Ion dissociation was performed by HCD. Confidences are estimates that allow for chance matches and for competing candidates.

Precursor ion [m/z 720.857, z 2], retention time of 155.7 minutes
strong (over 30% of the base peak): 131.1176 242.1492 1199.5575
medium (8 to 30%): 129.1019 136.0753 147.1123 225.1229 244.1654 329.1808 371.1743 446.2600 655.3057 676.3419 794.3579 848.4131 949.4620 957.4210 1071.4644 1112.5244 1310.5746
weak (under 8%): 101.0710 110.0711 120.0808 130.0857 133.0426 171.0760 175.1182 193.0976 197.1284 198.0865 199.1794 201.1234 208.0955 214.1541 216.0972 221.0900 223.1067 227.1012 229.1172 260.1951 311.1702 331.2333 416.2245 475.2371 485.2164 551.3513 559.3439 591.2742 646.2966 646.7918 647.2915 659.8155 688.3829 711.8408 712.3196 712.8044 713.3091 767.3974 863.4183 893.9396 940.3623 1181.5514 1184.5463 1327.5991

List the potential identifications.
IQSYTC[Carbamidomethyl]EIDALK
Confidence: 99%

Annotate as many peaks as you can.
immonium Q (101.0710) | y1-H2O (129.1019) | y1-NH3 (130.0857) | immonium C(cam) (133.0426) | immonium Y (136.0753) | y1 (147.1123) | int(QS-H2O) (198.0865) | int(ID-CO) (201.1234) | a2 (214.1541) | int(QS) (216.0972) | b2-NH3 (225.1229) | int(ID) (229.1172) | b2 (242.1492) | y2 (260.1951) | b3-H2O (311.1702) | b3 (329.1808) | y3 (331.2333) | y4 (446.2600) | y8(2+) (475.2371) | y5 (559.3439) | y10-H2O(2+) (591.2742) | y11-H2O(2+) (655.3057) | y6 (688.3829) | parent-H2O(2+) (711.8408) | y7 (848.4131) | y8 (949.4620) | y9 (1112.5244) | y10-H2O (1181.5514) | y10 (1199.5575)

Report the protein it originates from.
Desmin (DES, P17661), residues 328 to 339.

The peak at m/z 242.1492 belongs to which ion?
At m/z 242.1492: b2, corresponding to the first 2 residues (IQ), charge 1+.

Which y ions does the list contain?
y1, y2, y3, y4, y5, y6, y7, y8, y9 and y10.